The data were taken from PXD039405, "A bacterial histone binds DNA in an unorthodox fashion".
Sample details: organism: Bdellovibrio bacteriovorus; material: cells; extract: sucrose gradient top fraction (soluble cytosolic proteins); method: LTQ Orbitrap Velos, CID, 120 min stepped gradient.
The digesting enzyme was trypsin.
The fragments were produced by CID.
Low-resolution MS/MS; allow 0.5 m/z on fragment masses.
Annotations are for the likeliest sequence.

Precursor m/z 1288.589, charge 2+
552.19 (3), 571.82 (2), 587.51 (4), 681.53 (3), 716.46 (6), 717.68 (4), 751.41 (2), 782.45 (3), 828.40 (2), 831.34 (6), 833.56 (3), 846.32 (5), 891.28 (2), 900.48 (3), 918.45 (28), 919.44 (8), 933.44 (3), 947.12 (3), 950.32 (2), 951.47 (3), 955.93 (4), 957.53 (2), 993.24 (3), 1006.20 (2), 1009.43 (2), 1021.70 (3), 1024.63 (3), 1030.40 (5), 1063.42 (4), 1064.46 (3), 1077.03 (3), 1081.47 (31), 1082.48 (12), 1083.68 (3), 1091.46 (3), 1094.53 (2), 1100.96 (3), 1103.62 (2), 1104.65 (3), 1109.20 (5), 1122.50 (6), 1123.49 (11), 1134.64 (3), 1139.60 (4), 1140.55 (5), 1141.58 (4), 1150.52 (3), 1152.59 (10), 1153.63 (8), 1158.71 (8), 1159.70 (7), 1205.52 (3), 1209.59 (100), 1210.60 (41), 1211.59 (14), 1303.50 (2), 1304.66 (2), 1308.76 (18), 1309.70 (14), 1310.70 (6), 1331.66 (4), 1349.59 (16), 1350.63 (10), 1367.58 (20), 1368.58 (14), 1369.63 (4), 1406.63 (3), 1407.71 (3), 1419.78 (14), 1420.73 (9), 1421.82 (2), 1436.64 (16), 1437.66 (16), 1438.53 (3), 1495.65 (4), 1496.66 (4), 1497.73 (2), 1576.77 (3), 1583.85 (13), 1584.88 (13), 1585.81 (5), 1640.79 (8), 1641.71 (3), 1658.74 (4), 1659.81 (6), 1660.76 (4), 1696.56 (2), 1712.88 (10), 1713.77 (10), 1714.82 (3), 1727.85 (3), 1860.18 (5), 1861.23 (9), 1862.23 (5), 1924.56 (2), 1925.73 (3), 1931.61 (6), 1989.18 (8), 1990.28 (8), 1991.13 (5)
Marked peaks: y5 at 587.51 | y6 +E at 716.46 | y7 +D at 831.34 | y8 +S at 918.45 | y9 +Y at 1081.47 | y10 +A at 1152.59 | y11 +G at 1209.59 | y12 +V at 1308.76 | y13 +Q at 1436.64 | y14 +F at 1583.85 | y15 +E at 1712.88 | b11 at 1140.55 | b13 +QV at 1367.58 | b15 +GA at 1495.65 | b16 +Y at 1658.74 | y8-H2O at 900.48 | y10-H2O at 1134.64 | y13-NH3 at 1419.78 | b9-H2O at 846.32 | b11-H2O at 1122.50 | b11-NH3 at 1123.49 | b13-H2O at 1349.59 | b14-H2O at 1406.63 | b14-NH3 at 1407.71 | b16-H2O at 1640.79 | b17-H2O at 1727.85 | y8+i at 919.44 | y9+i at 1082.48 | b11+i at 1141.58 | y10+i at 1153.63 | y11+i at 1210.60 | y12+i at 1309.70 | b13+i at 1368.58 | y13-NH3+i at 1420.73 | y13+i at 1437.66 | b15+i at 1496.66 | y14+i at 1584.88 | y15+i at 1713.77
Ranked matches:
* MLDGTAGAM[Oxidation]EFQVGAYSDENNVIK [80%]
* M[Oxidation]LDGTAGAMEFQVGAYSDENNVIK [20%]
Neutral mass: 2575.163 Da